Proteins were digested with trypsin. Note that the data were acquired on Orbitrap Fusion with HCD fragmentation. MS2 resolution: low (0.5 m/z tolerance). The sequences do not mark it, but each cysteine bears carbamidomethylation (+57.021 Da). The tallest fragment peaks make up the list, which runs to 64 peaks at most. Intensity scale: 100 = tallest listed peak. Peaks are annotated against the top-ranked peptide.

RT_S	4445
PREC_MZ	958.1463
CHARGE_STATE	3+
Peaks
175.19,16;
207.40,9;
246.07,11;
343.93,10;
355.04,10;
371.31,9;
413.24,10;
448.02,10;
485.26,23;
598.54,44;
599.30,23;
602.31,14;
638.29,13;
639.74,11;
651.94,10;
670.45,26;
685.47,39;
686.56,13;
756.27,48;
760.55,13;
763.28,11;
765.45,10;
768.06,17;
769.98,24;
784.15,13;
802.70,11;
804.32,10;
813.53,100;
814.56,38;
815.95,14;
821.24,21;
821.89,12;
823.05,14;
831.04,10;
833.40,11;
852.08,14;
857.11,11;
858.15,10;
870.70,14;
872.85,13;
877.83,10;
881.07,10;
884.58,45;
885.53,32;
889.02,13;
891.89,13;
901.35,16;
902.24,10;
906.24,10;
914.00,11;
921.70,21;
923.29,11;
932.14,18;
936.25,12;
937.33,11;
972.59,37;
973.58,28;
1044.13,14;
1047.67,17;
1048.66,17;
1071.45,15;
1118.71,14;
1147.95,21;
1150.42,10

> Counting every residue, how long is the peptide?
It contains 28 residues.

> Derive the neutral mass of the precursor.
The expression (m/z − 1.00728) × 3 evaluates to 2871.417 Da.

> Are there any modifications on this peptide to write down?
No, none to report.

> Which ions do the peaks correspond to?
y1 +R 175.19
y6 598.54
y7 +S 685.47
y9 +GA 813.53
y10 +A 884.58
y11 +Y 1047.67
y12 +A 1118.71
b3 +TRL 371.31
b8 972.59
y7 M+1 686.56
y9 M+1 814.56
y10 M+1 885.53
b8 M+1 973.58

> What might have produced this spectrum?
TRLESWQAPADEAEGLAYAGASPALAAR
Match confidence: almost certain, 99%
Also possible: none

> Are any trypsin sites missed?
1; cleavage was missed after R2.

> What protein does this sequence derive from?
DNA translocase FtsK (Mchl_2377, B7KZJ0), residues 243 to 270.